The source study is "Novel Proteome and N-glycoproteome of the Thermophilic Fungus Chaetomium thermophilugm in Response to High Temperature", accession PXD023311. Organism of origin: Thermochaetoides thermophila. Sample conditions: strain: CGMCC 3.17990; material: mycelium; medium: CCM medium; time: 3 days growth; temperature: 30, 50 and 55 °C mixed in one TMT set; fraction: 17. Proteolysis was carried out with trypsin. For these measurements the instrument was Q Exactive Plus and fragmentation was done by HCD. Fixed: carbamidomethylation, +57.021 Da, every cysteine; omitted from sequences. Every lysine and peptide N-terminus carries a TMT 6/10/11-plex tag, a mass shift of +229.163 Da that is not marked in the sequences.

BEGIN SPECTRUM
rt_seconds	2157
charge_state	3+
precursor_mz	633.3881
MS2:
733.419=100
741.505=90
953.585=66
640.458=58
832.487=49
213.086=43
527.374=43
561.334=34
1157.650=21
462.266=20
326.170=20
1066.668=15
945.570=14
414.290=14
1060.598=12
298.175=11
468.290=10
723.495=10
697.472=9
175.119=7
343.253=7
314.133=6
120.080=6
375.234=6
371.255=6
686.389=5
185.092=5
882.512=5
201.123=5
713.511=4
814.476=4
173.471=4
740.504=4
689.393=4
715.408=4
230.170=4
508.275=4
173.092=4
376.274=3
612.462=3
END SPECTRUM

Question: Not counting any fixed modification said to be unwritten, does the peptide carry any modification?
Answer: No, there is none to report.

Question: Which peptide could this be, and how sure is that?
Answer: IALLTPDIVTAVSSLR, probability 99%

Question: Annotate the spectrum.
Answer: 173.09 is TA internal, 175.12 is y1, 185.09 is PD-CO internal, 201.12 is VT internal, 213.09 is PD internal, 230.17 is cleaved tag, 314.13 is TPD internal, 326.17 is PDI internal, 343.25 is b1, 375.23 is y3, 414.29 is b2, 462.27 is y4, 527.37 is b3, 561.33 is y5, 612.46 is a4, 640.46 is b4, 686.39 is y13²⁺, 713.51 is a5, 715.41 is y7-H2O, 723.50 is b5-H2O, 733.42 is y7, 741.51 is b5, 814.48 is y8-H2O, 832.49 is y8, 945.57 is y9, 953.59 is b7, 1060.60 is y10, 1066.67 is b8, 1157.65 is y11

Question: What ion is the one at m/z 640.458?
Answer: m/z: 640.458 | Ion: b4 | Description: the first 4 residues (IALL), charge 1+